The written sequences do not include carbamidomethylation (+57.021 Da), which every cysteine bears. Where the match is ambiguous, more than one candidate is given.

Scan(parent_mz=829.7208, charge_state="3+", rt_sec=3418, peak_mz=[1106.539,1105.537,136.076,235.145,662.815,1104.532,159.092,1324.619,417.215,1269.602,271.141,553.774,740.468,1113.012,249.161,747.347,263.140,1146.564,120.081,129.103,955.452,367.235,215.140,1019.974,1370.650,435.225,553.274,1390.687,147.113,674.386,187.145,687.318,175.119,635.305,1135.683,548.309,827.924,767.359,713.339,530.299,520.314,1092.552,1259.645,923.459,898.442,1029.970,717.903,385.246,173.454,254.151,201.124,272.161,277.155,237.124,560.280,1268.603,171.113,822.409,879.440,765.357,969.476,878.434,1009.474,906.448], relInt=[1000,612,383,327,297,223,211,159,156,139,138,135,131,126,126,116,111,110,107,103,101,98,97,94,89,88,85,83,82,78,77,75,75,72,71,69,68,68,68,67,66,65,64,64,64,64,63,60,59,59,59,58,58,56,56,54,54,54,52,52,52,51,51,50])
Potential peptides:
- VYWEDGAQITPPHDSGIMDEVK, probability 90%
Monoisotopic mass: 2486.1424 Da; Error: -0.7 ppm; Bond coverage: 7 of 21; Measured neutral mass: 2486.141 Da; Order not fixed by the main ion series: V1-Y2, D5-I9, P11-D14, S15-V21
Ions assigned:
- y1-18, 129.103
- imm. Y, 136.076
- y1, 147.113
- imm. W, 159.092
- a2, 235.145
- b2, 263.140
- y12^2, 662.815
- y13^2, 713.339
- y8, 878.434
- y8+i, 879.440
- y18^2, 955.452
- y19^2, 1019.974
- y20^2, 1113.012
- y12, 1324.619

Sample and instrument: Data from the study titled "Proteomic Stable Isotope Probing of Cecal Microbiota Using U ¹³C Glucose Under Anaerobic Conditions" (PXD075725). Proteins were cut into peptides with trypsin. The spectra come from Orbitrap Fusion Lumos, and fragmentation was by HCD.